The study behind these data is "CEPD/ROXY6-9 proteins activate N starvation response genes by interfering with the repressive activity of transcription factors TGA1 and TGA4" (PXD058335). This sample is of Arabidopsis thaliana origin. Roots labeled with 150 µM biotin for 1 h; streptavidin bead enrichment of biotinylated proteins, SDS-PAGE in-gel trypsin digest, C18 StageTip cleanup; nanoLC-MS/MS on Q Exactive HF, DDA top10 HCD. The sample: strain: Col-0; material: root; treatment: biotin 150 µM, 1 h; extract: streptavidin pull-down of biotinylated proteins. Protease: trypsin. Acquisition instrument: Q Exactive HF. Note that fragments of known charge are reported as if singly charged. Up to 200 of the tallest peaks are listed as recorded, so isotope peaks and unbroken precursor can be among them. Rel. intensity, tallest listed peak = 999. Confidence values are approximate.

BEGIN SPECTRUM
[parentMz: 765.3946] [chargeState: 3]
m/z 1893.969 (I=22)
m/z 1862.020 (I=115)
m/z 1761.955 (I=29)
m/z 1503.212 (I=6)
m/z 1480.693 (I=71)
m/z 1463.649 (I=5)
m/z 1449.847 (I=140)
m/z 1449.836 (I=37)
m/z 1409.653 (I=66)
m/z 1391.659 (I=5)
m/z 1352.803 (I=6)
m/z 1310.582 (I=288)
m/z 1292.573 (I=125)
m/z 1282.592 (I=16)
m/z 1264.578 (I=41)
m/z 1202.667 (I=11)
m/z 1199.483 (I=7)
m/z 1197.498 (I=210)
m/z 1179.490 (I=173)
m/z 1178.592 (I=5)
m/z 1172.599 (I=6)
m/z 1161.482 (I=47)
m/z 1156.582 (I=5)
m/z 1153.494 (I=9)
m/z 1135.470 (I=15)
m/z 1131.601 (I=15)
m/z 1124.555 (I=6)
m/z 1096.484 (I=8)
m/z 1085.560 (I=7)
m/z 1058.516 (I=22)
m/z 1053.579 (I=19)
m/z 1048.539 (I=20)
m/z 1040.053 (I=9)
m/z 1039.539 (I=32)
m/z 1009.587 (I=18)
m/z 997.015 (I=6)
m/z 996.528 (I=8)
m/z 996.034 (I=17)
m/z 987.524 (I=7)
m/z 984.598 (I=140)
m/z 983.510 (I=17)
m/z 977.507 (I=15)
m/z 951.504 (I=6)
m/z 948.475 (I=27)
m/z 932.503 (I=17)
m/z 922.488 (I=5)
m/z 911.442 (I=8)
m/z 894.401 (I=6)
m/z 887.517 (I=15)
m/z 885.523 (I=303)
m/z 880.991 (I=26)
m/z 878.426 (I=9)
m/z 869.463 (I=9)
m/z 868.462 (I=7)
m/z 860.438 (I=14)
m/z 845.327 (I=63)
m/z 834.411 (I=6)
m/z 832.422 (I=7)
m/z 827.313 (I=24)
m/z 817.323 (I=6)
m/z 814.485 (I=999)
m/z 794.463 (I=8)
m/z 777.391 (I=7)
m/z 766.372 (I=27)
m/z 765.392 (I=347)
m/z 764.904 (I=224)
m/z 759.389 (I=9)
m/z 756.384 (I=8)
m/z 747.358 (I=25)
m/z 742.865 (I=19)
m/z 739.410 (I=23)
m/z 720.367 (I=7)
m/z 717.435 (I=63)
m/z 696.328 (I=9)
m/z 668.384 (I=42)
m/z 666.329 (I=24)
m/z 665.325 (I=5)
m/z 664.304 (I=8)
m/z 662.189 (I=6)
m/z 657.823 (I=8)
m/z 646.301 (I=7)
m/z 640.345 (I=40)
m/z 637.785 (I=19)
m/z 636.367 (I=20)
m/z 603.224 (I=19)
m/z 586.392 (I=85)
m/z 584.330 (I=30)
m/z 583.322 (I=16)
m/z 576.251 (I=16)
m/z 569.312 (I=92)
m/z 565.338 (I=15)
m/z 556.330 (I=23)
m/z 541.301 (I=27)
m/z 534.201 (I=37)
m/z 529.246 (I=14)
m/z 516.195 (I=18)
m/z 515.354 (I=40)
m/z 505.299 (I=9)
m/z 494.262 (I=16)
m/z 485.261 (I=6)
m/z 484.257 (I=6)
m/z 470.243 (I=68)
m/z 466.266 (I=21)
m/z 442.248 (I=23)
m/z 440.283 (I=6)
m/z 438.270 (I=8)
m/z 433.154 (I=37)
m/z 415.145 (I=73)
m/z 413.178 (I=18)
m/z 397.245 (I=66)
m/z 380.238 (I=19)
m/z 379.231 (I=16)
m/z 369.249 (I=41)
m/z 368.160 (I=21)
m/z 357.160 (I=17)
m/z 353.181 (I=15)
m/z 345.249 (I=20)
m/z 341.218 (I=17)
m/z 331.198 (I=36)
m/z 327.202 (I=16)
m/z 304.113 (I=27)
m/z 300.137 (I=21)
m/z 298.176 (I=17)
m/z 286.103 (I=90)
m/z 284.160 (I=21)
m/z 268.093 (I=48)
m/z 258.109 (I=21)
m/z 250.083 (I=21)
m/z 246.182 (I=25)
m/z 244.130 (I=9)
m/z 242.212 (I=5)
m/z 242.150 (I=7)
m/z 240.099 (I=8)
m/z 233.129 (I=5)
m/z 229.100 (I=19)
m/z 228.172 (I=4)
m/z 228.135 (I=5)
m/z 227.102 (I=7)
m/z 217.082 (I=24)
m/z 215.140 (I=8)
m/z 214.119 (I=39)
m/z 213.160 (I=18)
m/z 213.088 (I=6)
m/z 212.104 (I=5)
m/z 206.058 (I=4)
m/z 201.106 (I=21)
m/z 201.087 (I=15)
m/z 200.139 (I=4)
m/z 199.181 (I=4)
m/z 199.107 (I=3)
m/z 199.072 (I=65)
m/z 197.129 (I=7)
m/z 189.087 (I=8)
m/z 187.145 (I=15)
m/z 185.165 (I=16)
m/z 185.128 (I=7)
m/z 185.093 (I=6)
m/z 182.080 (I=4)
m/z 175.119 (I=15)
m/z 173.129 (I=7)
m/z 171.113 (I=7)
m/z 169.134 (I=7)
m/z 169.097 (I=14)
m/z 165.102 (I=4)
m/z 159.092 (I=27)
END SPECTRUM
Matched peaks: 246.182: y2+, 345.249: y3+, 173.129: y3++, 515.354: y5+, 586.392: y6+, 717.435: y7+, 814.485: y8+, 885.523: y9+, 984.598: y10+, 1352.803: y14+, 1449.847: y15+, 880.991: y18++, 1862.020: y19+, 996.034: y20++, 1039.539: y21++, 217.082: b2+, 304.113: b3+, 433.154: b4+, 534.201: b5+, 845.327: b8+, 1197.498: b12+, 1310.582: b13+, 1409.653: b14+, 1480.693: b15+, 228.172: y2-H2O+, 668.384: y14-NH3++, 987.524: y20-NH3++, 199.072: b2-H2O+, 286.103: b3-H2O+, 415.145: b4-H2O+, 516.195: b5-H2O+, 603.224: b6-H2O+, 827.313: b8-H2O+, 1179.490: b12-H2O+, 1292.573: b13-H2O+, 1391.659: b14-H2O+, 696.328: b14-H2O++, 189.087: a2+, 1282.592: a13+, 759.389: precursor-H2O+++, 765.392: precursor+++, 169.097: internal AP, 171.113: internal VA, 185.165: internal IV-CO, 187.145: internal TI-CO, 197.129: internal TI-H2O, 201.106: internal PM-CO, 213.160: internal IV, 215.140: internal TI, 229.100: internal PM, 242.150: internal AGL, 300.137: internal APM, 341.218: internal AGLV, 353.181: internal PPGT, 357.160: internal PMAG, 369.249: internal GLVV, 413.178: internal TSSH, 466.266: internal PPGTI, 470.243: internal PMAGL, 565.338: internal PPGTIV, 569.312: internal PMAGLV, 996.528: y20++ 13C
Possible peptides: {"[Formyl]-TSSETSSHPPGTIVAPMAGLVVK": "45%", "TS[Formyl]SETSSHPPGTIVAPMAGLVVK": "25%", "T[Formyl]SSETSSHPPGTIVAPMAGLVVK": "15%"}
Too few site-determining ions to place the modification firmly.
Precursor neutral mass: 2293.162 Da